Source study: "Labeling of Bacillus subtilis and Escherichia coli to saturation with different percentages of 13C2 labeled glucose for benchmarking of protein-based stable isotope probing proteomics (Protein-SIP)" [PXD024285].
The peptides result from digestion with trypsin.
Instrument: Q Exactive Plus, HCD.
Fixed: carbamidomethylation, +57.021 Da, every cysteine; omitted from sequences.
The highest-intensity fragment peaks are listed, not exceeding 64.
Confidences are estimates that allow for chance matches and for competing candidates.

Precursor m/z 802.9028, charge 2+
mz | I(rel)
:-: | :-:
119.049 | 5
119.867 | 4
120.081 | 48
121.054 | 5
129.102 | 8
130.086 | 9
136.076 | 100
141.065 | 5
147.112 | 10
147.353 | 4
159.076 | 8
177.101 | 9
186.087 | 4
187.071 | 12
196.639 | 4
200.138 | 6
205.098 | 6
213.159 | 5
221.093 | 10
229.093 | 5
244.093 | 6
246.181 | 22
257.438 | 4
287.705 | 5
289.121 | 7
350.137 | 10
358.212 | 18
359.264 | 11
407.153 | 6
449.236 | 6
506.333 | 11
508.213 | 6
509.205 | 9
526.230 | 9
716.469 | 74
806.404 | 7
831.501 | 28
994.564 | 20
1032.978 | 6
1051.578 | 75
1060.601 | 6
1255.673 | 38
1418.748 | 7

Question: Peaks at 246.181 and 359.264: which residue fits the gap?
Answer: They sit 113.083 apart, and that matches leucine or isoleucine (L/I) (residue mass 113.084).

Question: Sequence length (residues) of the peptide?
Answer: The peptide has 14 residues.

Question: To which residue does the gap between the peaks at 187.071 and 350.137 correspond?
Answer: Measured gap 163.066 versus residue mass 163.063: a match to tyrosine (Y).

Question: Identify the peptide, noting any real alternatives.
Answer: GEYGFGYDPIFIVK [near certain]

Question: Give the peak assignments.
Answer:
120.08: imm F
129.10: y1-H2O
130.09: y1-NH3
136.08: imm Y
147.11: y1
159.08: a2
177.10: int(GF-CO)
187.07: b2
205.10: int(GF)
213.16: int(IV)
221.09: int(YG)
246.18: y2
350.14: b3
358.21: int(PIF)
359.26: y3
407.15: b4
506.33: y4
716.47: y6
831.50: y7
994.56: y8
1051.58: y9
1255.67: y11
1418.75: y12

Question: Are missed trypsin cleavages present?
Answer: The peptide contains none.

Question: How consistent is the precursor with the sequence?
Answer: The calculated m/z is 802.9034, so the error is -0.7 ppm.